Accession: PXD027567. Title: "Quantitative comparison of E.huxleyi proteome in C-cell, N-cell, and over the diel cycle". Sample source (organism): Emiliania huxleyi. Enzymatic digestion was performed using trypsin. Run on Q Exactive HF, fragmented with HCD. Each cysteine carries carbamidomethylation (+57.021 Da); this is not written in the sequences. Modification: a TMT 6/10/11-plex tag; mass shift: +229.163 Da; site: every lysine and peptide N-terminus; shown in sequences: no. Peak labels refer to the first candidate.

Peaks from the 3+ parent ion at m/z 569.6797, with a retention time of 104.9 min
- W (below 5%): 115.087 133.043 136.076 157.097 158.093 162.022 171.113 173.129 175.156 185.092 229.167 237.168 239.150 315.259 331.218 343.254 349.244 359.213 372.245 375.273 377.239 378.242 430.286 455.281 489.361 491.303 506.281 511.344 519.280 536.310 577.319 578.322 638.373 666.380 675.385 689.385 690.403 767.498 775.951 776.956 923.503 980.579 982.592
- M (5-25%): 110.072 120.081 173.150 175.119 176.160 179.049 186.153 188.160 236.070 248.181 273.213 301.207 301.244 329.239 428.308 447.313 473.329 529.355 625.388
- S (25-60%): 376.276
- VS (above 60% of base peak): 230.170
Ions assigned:
ion	m/z
immonium F	120.081
tag ion	230.170
a1	301.244
b1	329.239
y1	376.276
b2	428.308
y2	491.303
b3-H2O	511.344
b3	529.355
y3	638.373
b10(2+)	666.380
b5-NH3	767.498
y6	923.503
Peptide matches:
* VVTVRPTSFDK (99%)
Modifications: only the fixed ones
Precursor mass error: +2.4 ppm
Matched intensity: 48%
Backbone bonds with an ion: 7 of 10
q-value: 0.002
Precursor neutral mass: 1706.017 Da
Residues the ladder does not order: V4-R5, P6-S8